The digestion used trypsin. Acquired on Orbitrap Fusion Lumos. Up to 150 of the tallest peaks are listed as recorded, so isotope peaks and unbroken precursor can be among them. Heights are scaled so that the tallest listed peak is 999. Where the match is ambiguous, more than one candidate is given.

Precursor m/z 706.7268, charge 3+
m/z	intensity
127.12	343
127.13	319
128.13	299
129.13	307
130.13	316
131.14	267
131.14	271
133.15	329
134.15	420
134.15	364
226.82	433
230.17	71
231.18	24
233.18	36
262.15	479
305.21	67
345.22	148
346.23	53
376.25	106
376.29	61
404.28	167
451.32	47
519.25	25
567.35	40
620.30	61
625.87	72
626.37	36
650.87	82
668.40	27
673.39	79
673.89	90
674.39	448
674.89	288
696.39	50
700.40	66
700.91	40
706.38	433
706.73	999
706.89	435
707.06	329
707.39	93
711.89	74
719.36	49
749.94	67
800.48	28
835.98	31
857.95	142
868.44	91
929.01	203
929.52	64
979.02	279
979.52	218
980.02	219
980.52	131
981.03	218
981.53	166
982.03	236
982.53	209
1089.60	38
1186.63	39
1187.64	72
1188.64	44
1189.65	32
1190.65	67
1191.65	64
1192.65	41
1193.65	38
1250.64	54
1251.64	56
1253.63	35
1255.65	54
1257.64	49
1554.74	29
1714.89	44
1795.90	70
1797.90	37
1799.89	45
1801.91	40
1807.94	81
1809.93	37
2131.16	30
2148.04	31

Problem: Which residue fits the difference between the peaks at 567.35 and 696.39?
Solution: The gap amounts to 129.04; the matching residue is glutamate (E) at residue mass 129.04.

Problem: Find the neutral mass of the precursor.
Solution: 2117.159 Da, found by subtracting 1.00728 from the m/z and multiplying the difference by 3.

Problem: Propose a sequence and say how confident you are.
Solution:
  [+304.2071]-VYEGDK[+304.2071]VVTAADSR: 0.99

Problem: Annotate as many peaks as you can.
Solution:
262.15 → y(2)
519.25 → y(5)
620.30 → y(6)
719.36 → y(7)
625.87 → y(9)++
711.89 → y(11)++
1714.89 → y(13)
857.95 → y(13)++
404.28 → b(1)
567.35 → b(2)
696.39 → b(3)
868.44 → b(5)
650.87 → b(6)++
700.40 → b(7)++
749.94 → b(8)++
835.98 → b(10)++
929.01 → b(12)++
376.29 → a(1)
668.40 → a(3)
706.73 → prec+++
305.21 → cleaved tag
127.12 → reporter ion
127.13 → reporter ion
128.13 → reporter ion
129.13 → reporter ion
130.13 → reporter ion
131.14 → reporter ion
131.14 → reporter ion
133.15 → reporter ion
134.15 → reporter ion
134.15 → reporter ion
626.37 → y(9)++ M+1
700.91 → b(7)++ M+1
707.06 → prec+++ M+1
707.39 → prec+++ M+2
929.52 → b(12)++ M+1

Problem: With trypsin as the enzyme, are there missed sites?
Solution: 1; cleavage was missed after K6.

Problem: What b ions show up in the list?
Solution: b1, b2, b3, b5, b6, b7, b8, b10 and b12.

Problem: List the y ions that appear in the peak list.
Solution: y2, y5, y6, y7, y9, y11 and y13.

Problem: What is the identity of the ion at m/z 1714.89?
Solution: Ion: y(13). m/z: 1714.89. Corresponds to the last 13 residues (YEGDKVVTAADSR), charge 1+.